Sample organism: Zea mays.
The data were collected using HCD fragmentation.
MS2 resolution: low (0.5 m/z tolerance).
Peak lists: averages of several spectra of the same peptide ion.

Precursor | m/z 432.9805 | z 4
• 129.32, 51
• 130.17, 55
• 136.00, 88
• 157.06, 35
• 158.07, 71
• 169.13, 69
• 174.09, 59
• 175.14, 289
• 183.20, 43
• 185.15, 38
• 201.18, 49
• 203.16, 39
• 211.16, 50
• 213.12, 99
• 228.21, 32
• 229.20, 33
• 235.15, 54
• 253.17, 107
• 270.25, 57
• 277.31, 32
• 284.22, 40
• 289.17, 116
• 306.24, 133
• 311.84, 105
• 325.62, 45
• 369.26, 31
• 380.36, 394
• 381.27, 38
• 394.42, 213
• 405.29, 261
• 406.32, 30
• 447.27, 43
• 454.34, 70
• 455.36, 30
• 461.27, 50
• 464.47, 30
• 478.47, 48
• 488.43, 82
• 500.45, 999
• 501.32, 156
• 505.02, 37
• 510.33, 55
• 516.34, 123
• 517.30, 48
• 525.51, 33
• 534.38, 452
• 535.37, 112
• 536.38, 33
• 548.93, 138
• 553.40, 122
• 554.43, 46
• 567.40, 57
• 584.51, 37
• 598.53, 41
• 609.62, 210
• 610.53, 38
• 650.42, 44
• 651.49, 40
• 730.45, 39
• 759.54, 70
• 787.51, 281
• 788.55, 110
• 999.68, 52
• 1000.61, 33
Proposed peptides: {"IRPWPHPDPVEVMR": "99%"}
Modified residues: none
Formula: C79H121N23O19S
Theoretical neutral mass: 1727.8930 Da
Intensity explained: 60%
Cleavages seen: 10 of 13
Stretches of unproven order: I1-R2, P3-W4, P7-D8
Peak assignments:
• 129.32, 51 [unassigned]
• 130.17, 55 [unassigned]
• 136.00, 88 [b2++]
• 157.06, 35 [unassigned]
• 158.07, 71 [unassigned]
• 169.13, 69 [unassigned]
• 174.09, 59 [unassigned]
• 175.14, 289 [y1]
• 183.20, 43 [unassigned]
• 185.15, 38 [unassigned]
• 201.18, 49 [unassigned]
• 203.16, 39 [y3++]
• 211.16, 50 [unassigned]
• 213.12, 99 [unassigned]
• 228.21, 32 [unassigned]
• 229.20, 33 [unassigned]
• 235.15, 54 [unassigned]
• 253.17, 107 [b2-NH3]
• 270.25, 57 [b2]
• 277.31, 32 [b4++]
• 284.22, 40 [unassigned]
• 289.17, 116 [y2-NH3]
• 306.24, 133 [y2]
• 311.84, 105 [unassigned]
• 325.62, 45 [unassigned]
• 369.26, 31 [unassigned]
• 380.36, 394 [unassigned]
• 381.27, 38 [unassigned]
• 394.42, 213 [b6++]
• 405.29, 261 [y3]
• 406.32, 30 [y3 isotope]
• 447.27, 43 [unassigned]
• 454.34, 70 [unassigned]
• 455.36, 30 [unassigned]
• 461.27, 50 [unassigned]
• 464.47, 30 [unassigned]
• 478.47, 48 [unassigned]
• 488.43, 82 [unassigned]
• 500.45, 999 [b8++]
• 501.32, 156 [unassigned]
• 505.02, 37 [unassigned]
• 510.33, 55 [unassigned]
• 516.34, 123 [y4-H2O]
• 517.30, 48 [unassigned]
• 525.51, 33 [unassigned]
• 534.38, 452 [y4]
• 535.37, 112 [unassigned]
• 536.38, 33 [unassigned]
• 548.93, 138 [b9++]
• 553.40, 122 [b4]
• 554.43, 46 [b4 isotope]
• 567.40, 57 [unassigned]
• 584.51, 37 [unassigned]
• 598.53, 41 [b10++]
• 609.62, 210 [unassigned]
• 610.53, 38 [unassigned]
• 650.42, 44 [b5]
• 651.49, 40 [unassigned]
• 730.45, 39 [unassigned]
• 759.54, 70 [a6]
• 787.51, 281 [b6]
• 788.55, 110 [b6 isotope]
• 999.68, 52 [b8]
• 1000.61, 33 [b8 isotope]